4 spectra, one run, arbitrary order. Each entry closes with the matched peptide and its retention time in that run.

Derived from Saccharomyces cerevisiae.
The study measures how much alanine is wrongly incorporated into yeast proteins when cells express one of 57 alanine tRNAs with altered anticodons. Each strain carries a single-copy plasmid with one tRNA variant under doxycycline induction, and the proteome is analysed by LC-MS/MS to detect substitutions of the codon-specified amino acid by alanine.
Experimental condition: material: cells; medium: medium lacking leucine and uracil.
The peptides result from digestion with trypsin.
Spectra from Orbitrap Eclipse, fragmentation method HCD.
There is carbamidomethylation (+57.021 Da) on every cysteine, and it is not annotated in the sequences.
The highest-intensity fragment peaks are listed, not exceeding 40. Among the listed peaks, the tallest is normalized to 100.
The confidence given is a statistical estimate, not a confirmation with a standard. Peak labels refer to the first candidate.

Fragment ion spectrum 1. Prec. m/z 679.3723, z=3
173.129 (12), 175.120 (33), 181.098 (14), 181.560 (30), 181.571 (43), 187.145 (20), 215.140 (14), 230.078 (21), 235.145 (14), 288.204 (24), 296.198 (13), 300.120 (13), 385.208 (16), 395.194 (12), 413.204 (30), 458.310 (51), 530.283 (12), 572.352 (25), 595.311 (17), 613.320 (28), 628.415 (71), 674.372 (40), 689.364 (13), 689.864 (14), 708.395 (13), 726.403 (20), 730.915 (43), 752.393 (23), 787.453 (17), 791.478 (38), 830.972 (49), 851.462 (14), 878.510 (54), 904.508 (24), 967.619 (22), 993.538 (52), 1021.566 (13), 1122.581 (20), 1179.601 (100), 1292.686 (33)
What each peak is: y(1) (175.120), TI-CO internal (187.145), TI internal (215.140), y(2) (288.204), b(3)-H2O (300.120), b(4)-H2O (413.204), y(3) (458.310), b(5) (530.283), b(6)-H2O (613.320), y(4) (628.415), b(7)-H2O (726.403), y(5) (791.478), y(6) (878.510), y(7) (993.538), y(8) (1122.581), y(9) (1179.601), y(10) (1292.686)
Assignment: ETSLVTIIGEDSYK[Acetyl]K[Acetyl]LR
How sure: 90%
Competing matches: none close
Eluted at 82.0 min

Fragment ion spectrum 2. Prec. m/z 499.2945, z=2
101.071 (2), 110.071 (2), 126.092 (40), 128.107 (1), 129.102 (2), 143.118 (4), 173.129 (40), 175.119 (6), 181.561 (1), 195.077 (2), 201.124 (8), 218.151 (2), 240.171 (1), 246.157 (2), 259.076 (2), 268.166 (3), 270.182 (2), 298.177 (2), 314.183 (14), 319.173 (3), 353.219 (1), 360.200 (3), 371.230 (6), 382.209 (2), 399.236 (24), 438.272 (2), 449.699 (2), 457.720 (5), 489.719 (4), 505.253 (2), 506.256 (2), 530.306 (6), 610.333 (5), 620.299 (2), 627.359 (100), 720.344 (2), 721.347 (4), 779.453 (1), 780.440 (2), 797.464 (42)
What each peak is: Imm-K(ac)-NH3 (126.092), Imm-K(ac) (143.118), a(2) (173.129), y(1) (175.119), b(2) (201.124), K[Acetyl]P-CO internal (240.171), y(2) (246.157), K[Acetyl]P internal (268.166), VK[Acetyl] internal (270.182), y(5)++ (314.183), b(3)-H2O (353.219), y(3) (360.200), b(3) (371.230), PK[Acetyl]N internal (382.209), y(6)++ (399.236), K[Acetyl]PK[Acetyl] internal (438.272), y(4) (530.306), y(5)-NH3 (610.333), y(5) (627.359), y(6)-NH3 (780.440), y(6) (797.464)
Assignment: TVK[Acetyl]PK[Acetyl]NAR
How sure: 90%
Competing matches: none close
Eluted at 14.2 min

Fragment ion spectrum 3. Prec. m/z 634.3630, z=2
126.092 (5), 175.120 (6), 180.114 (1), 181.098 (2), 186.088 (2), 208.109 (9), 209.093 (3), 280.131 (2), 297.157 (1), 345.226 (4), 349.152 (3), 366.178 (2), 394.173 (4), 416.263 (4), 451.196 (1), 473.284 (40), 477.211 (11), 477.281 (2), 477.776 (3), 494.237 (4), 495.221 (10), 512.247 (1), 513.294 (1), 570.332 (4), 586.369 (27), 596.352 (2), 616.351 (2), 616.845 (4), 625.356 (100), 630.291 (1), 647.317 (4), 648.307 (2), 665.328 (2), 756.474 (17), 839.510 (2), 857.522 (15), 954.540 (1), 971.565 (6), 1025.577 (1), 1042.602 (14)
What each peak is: Imm-K(ac)-NH3 (126.092), y(1) (175.120), AN internal (186.088), b(2)-H2O (208.109), b(2)-NH3 (209.093), b(3)-NH3 (280.131), b(3) (297.157), y(2) (345.226), b(4)-NH3 (394.173), y(3) (416.263), y(4) (473.284), y(8)-H2O++ (477.281), y(8)-NH3++ (477.776), b(5)-H2O (494.237), b(5)-NH3 (495.221), b(5) (512.247), y(9)-NH3++ (513.294), y(10)++ (570.332), y(5) (586.369), precursor-H2O++ (625.356), b(6)-NH3 (665.328), y(6) (756.474), y(7)-H2O (839.510), y(7) (857.522), y(8)-NH3 (954.540), y(8) (971.565), y(9)-NH3 (1025.577), y(9) (1042.602)
Assignment: QPANTK[Acetyl]IGAK[Acetyl]R
How sure: 90%
Competing matches: none close
Eluted at 22.8 min

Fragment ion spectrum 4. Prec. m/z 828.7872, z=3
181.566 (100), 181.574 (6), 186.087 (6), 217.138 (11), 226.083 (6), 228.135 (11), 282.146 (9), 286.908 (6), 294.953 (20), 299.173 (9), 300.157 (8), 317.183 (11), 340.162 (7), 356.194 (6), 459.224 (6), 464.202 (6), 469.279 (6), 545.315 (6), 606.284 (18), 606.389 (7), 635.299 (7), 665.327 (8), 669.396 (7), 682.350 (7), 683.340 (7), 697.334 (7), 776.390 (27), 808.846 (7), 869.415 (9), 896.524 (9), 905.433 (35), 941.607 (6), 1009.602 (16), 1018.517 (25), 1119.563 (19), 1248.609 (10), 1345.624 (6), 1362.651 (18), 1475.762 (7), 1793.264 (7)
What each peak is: b(2) (186.087), NL internal (228.135), b(3)-NH3 (282.146), b(3) (299.173), EK[Acetyl] internal (300.157), b(4) (469.279), y(5) (606.284), b(6) (669.396), y(6) (776.390), b(8) (896.524), y(7) (905.433), b(9) (1009.602), y(8) (1018.517), y(9) (1119.563), y(10) (1248.609), y(11)-NH3 (1345.624), y(11) (1362.651)
Assignment: ANLK[Acetyl]SLLNLLNETLEK[Acetyl]NTSER
How sure: 90%
Competing matches: none close
Eluted at 106.3 min